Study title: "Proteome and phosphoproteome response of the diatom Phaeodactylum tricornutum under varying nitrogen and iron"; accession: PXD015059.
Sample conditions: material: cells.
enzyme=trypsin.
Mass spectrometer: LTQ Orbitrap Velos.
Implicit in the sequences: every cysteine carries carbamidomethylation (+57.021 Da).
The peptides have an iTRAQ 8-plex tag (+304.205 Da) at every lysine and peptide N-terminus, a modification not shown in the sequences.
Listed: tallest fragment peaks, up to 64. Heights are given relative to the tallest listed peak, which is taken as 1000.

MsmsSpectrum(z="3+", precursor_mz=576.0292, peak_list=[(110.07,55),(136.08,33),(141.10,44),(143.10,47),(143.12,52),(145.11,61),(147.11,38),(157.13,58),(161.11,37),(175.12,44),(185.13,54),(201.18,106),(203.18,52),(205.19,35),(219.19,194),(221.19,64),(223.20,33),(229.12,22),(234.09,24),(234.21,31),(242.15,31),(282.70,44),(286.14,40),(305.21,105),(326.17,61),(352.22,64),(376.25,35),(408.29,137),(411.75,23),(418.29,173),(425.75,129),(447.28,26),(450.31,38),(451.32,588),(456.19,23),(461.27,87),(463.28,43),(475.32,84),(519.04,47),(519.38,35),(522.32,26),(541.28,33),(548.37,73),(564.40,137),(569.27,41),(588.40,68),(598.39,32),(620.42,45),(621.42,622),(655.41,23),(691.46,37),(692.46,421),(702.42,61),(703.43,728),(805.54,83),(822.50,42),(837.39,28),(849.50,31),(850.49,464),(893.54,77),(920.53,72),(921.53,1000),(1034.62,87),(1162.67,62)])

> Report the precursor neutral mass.
Using (m/z − 1.00728) × 3, the mass is 1725.066 Da.

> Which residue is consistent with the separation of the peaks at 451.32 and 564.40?
Gap 113.08: leucine or isoleucine (L/I), residue mass 113.08.

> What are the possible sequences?
LGLDFAIAGLK (99%)

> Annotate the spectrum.
int AI-CO = 157.13, int AI = 185.13, int LD = 229.12, int IAG = 242.15, y2++ = 282.70, int GLD = 286.14, whole tag = 305.21, b1+ = 418.29, y1+ = 451.32, b2+ = 475.32, y2+ = 564.40, b3+ = 588.40, y3+ = 621.42, y4+ = 692.46, b4+ = 703.43, y5+ = 805.54, a5+ = 822.50, b5+ = 850.49, a6+ = 893.54, b6+ = 921.53, b7+ = 1034.62, b9+ = 1162.67

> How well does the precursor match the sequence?
Since the calculated m/z is 576.0289, the error works out to +0.4 ppm.

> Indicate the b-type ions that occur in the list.
b1, b2, b3, b4, b5, b6, b7 and b9.